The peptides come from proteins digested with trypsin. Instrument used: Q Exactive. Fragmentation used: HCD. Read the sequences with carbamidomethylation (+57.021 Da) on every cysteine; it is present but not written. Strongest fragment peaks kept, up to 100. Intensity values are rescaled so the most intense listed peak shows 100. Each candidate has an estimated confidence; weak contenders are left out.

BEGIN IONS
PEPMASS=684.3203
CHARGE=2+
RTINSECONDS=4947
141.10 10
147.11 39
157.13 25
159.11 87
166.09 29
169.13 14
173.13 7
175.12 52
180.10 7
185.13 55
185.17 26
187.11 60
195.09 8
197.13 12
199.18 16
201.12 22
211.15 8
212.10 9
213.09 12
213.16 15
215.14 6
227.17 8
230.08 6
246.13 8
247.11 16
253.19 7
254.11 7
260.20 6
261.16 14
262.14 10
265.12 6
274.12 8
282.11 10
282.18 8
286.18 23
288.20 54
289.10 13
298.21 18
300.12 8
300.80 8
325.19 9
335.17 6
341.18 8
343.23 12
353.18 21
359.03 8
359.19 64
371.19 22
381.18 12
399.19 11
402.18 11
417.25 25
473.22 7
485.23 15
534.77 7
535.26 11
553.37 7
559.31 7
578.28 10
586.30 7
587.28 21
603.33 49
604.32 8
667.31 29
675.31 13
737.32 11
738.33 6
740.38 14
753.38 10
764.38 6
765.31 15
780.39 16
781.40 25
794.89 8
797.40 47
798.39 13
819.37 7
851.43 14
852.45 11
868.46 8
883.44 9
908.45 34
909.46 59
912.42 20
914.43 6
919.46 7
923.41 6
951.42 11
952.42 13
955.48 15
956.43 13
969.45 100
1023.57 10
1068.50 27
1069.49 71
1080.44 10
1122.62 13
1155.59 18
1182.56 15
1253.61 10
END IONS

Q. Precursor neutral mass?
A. Computed: 1366.626 Da. Method: (m/z − 1.00728) × 2.

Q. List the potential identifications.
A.
1. (pyro)-QTSVGDGHWELR (almost certain)

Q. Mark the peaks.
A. 175.12 is y1, 213.09 is b2, 282.11 is b3-H2O, 288.20 is y2, 300.12 is b3, 371.19 is a4, 381.18 is b4-H2O, 399.19 is b4, 417.25 is y3, 485.23 is y8++, 534.77 is y9++, 578.28 is y10++, 586.30 is y4-NH3, 603.33 is y4, 675.31 is precursor-H2O++, 737.32 is a8, 740.38 is y5, 765.31 is b8, 797.40 is y6, 912.42 is y7, 952.42 is y8-NH3, 969.45 is y8, 1080.44 is b10

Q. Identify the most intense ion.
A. You are looking at y8 at m/z 969.45, which corresponds to the last 8 residues (GDGHWELR), charge 1+.